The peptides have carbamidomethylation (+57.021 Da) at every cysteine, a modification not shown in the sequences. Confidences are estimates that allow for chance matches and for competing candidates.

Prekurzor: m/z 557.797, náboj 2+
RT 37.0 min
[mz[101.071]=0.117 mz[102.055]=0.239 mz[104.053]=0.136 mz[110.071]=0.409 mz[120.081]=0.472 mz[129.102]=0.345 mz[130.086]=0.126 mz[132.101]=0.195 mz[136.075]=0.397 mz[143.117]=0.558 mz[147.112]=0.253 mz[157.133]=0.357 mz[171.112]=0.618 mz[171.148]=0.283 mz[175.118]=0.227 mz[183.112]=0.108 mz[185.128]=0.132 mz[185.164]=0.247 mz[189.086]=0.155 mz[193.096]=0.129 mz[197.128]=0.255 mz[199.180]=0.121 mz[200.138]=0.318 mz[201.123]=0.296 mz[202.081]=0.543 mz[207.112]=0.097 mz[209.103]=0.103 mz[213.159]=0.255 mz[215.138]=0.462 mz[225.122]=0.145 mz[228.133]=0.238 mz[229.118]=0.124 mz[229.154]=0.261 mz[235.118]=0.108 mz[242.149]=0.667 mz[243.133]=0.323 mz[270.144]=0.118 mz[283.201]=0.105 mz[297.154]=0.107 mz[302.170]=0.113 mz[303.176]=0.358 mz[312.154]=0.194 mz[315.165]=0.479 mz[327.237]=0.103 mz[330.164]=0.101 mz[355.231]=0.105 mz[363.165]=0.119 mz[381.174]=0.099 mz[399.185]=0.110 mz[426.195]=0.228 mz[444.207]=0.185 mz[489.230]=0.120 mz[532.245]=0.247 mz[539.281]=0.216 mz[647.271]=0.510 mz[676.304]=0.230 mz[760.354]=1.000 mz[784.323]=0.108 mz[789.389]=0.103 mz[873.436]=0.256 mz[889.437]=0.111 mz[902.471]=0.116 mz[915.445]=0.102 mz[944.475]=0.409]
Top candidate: GIAILDNDGAR
Confidence: 0.99
Source protein: Coatomer subunit zeta (LOC116293720, A0A6P8HWK7) | Neutral mass: 1113.579 Da | Residues whose order the peaks leave open: G1-I2, N7-D8, G9-A10
Matched peaks:
- a2, 143.12
- b2, 171.11
- y1, 175.12
- b3, 242.15
- y3, 303.18
- a4, 327.24
- b4, 355.23
- y5, 532.25
- y6, 647.27
- y7, 760.35
- y8, 873.44
- y9, 944.48

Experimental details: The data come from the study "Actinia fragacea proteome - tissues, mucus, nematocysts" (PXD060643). This one is from Actinia fragacea. Conditions of this sample: extract: SDT buffer protein extract, trypsin digest. The digest was prepared with trypsin. Data were collected on Q Exactive HF.